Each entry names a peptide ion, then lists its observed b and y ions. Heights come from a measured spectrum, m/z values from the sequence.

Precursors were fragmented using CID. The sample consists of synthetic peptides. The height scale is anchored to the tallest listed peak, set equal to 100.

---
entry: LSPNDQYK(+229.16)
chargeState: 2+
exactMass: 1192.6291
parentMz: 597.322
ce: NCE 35
mz_values: [376.276, 497.264, 527.246, 539.339, 540.780, 655.305, 667.398, 818.368, 993.520]
intensity_values: [5, 100, 4, 5, 3, 2, 6, 1, 1]
annotation: ["y1", "y6²⁺", "b5", "y2", "y7²⁺", "b6", "y3", "b7", "y6"]

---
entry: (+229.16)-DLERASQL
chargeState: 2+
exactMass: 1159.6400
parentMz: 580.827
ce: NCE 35
mz_values: [260.160, 345.197, 347.193, 372.216, 407.735, 408.732, 451.251, 458.281, 515.280, 574.331, 587.324, 703.373, 743.425, 816.457, 901.494]
intensity_values: [4, 100, 4, 68, 16, 8, 28, 36, 100, 44, 64, 24, 8, 100, 8]
annotation: ["y2", "b1", "y3", "b4²⁺", "b5²⁺", "y7²⁺", "b6²⁺", "b2", "b7²⁺", "y5", "b3", "y6", "b4", "y7", "b6"]

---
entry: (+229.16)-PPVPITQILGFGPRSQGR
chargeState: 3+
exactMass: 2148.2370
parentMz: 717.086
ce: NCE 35
mz_values: [327.223, 350.696, 360.199, 379.207, 424.276, 447.231, 452.741, 481.252, 523.344, 537.794, 594.336, 603.332, 620.397, 658.365, 700.385, 733.481, 757.406, 765.431, 813.957, 834.529, 852.014, 863.492, 895.530, 904.475, 912.018, 959.559, 961.496, 962.587, 988.070, 1074.580, 1075.671, 1187.664, 1188.755, 1245.777]
intensity_values: [3, 5, 5, 3, 3, 16, 5, 13, 100, 8, 8, 18, 11, 18, 32, 34, 16, 13, 58, 21, 18, 16, 18, 18, 89, 16, 53, 50, 55, 8, 16, 3, 8, 5]
annotation: ["b1", "y6²⁺", "y3", "y7²⁺", "b2", "y4", "y8²⁺", "y9²⁺", "b3", "y10²⁺", "y11²⁺", "y5", "b4", "y12²⁺", "y6", "b5", "y7", "y14²⁺", "y15²⁺", "b6", "b14²⁺", "y16²⁺", "b15²⁺", "y8", "y17²⁺", "b16²⁺", "y9", "b7", "b17²⁺", "y10", "b8", "y11", "b9", "b10"]

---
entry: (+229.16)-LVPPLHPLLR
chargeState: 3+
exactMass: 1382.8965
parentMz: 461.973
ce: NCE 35
mz_values: [175.119, 249.674, 343.254, 401.287, 423.271, 442.323, 443.789, 471.798, 498.340, 539.375, 548.858, 605.400, 635.399, 636.428, 748.483, 749.512, 845.536]
intensity_values: [2, 3, 1, 2, 1, 22, 37, 5, 100, 1, 1, 3, 12, 5, 6, 48, 1]
annotation: ["y1", "y4²⁺", "b1", "y3", "y7²⁺", "b2", "b6²⁺", "y8²⁺", "y4", "b3", "b8²⁺", "b9²⁺", "y5", "b4", "y6", "b5", "y7"]

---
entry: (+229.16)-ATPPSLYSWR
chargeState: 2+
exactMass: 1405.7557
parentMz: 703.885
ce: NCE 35
mz_values: [301.207, 361.198, 402.255, 448.230, 454.735, 499.308, 503.261, 611.294, 683.393, 724.378, 796.477, 811.410, 908.462, 959.540, 1005.515, 1046.572, 1106.563, 1232.651]
intensity_values: [27, 2, 37, 4, 3, 1, 6, 4, 17, 3, 16, 3, 11, 16, 100, 14, 31, 8]
annotation: ["b1", "y2", "b2", "y3", "y7²⁺", "b3", "y8²⁺", "y4", "b5", "y5", "b6", "y6", "y7", "b7", "y8", "b8", "y9", "b9"]

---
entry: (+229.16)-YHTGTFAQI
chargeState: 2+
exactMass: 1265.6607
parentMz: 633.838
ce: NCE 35
mz_values: [260.160, 331.198, 395.208, 468.742, 478.266, 504.261, 530.292, 568.290, 579.314, 688.362, 737.383, 789.409, 936.478, 1007.515]
intensity_values: [2, 2, 1, 5, 3, 21, 5, 100, 1, 1, 1, 4, 5, 12]
annotation: ["y2", "y3", "b5²⁺", "b6²⁺", "y4", "b7²⁺", "b2", "b8²⁺", "y5", "b4", "y7", "b5", "b6", "b7"]

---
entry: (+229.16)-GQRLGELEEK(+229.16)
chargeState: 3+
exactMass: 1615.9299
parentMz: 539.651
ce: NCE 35
mz_values: [188.642, 286.179, 287.192, 342.721, 371.232, 374.226, 376.276, 415.250, 435.753, 438.747, 492.295, 505.318, 523.800, 556.817, 571.351, 601.851, 621.338, 634.361, 684.435, 741.457, 747.445, 870.500, 876.488, 933.509, 983.584, 1046.593, 1112.626, 1241.669]
intensity_values: [1, 21, 8, 3, 9, 5, 53, 5, 100, 4, 8, 78, 23, 49, 4, 4, 55, 61, 5, 1, 45, 3, 3, 5, 3, 3, 3, 3]
annotation: ["y1²⁺", "b3²⁺", "b1", "b4²⁺", "b5²⁺", "y4²⁺", "y1", "b2", "b6²⁺", "y5²⁺", "b7²⁺", "y2", "y7²⁺", "b8²⁺", "b3", "y8²⁺", "b9²⁺", "y3", "b4", "b5", "y4", "b6", "y5", "y6", "b7", "y7", "b8", "b9"]